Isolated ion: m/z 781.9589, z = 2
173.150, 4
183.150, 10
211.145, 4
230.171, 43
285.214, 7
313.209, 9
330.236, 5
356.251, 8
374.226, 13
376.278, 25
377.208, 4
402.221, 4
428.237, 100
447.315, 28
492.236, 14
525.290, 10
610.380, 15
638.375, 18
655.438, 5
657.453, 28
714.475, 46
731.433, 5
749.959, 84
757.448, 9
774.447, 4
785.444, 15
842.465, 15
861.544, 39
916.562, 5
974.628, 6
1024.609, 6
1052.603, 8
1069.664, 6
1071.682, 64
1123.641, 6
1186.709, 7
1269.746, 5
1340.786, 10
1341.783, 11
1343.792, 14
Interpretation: (+229.16)-M(+15.99)DPIFGPIAK(+229.16)
Confidence: high
Modifications: a TMT 6/10/11-plex tag on the N-terminus, oxidation on M1 and a TMT 6/10/11-plex tag on K10; Monoisotopic mass: 1561.8944 Da; Error: +5.7 ppm; Protein: Catalase-peroxidase (katG, Q24YU1); Protein positions: 376-385; Protein's organism: Desulfitobacterium hafniense; Stretches of unproven order: P7-I8
Interpreted peaks:
- 428.237: b2-CH4SO+
- 749.959: p-CH4SO++
- 1071.682: y8+
- 714.475: y5+
- 230.171: intact tag
- 861.544: y6+
- 657.453: y4+
- 447.315: y2+
- 376.278: y1+
- 638.375: b4-CH4SO+
- 785.444: b5-CH4SO+
- 842.465: b6-CH4SO+
- 492.236: b2+
- 525.290: b3-CH4SO+
- 1052.603: b8-CH4SO+
- 1186.709: y9+
- 1123.641: b9-CH4SO+
- 974.628: y7+
- 377.208: b1+

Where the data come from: The sample comes from Desulfitobacterium hafniense DCB-2. Conditions of this sample: strain: DCB-2; material: cells; extract: OFF-Gel peptide fraction; fraction: 06. enzyme=trypsin. Tandem mass spectra were obtained on Orbitrap Fusion Lumos by means of HCD fragmentation.